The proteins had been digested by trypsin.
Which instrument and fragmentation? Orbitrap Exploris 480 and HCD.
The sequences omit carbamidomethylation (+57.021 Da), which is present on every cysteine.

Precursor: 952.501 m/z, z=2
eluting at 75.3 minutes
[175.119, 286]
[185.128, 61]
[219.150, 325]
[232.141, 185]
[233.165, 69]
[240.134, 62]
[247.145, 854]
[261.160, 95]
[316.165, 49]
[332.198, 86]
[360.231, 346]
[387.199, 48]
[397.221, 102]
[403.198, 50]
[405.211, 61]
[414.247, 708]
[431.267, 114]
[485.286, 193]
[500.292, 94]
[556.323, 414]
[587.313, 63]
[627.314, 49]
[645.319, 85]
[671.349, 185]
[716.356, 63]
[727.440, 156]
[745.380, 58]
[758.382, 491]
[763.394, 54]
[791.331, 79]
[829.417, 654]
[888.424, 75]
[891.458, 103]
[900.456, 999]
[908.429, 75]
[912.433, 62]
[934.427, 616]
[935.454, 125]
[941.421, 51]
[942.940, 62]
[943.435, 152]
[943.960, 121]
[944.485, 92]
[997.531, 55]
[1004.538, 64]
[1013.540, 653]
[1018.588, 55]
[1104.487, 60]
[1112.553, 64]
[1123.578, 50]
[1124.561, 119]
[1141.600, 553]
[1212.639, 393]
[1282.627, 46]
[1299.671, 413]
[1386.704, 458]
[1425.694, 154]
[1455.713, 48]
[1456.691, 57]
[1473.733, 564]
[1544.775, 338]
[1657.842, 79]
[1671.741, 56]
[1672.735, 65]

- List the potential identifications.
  {"VFIASSSAQLAASDAAPAAR": "99%"}

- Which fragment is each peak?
  900.456  y10
247.145  b2
414.247  y4
829.417  y9
1013.540  y11
1473.733  y16
1141.600  y12
758.382  y8
1386.704  y15
556.323  y6
1299.671  y14
1212.639  y13
360.231  b3
1544.775  y17
219.150  a2
175.119  y1
485.286  y5
671.349  y7
1124.561  y12-NH3
431.267  b4
891.458  b9
397.221  y4-NH3
261.160  internal FI
500.292  b5-H2O
332.198  internal FIA
1657.842  y18
233.165  internal FI-CO
1004.538  b10
240.134  internal AAP
185.128  internal IA
763.394  b8
1123.578  y12-H2O
1455.713  y16-H2O

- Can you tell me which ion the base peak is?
  The ion y10 accounts for m/z 900.456: the last 10 residues (AASDAAPAAR), charge 1+.

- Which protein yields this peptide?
  UBA domain-containing protein (A0A8R2R5I2), residues 232 to 251 (other genes whose proteins hold it: 8).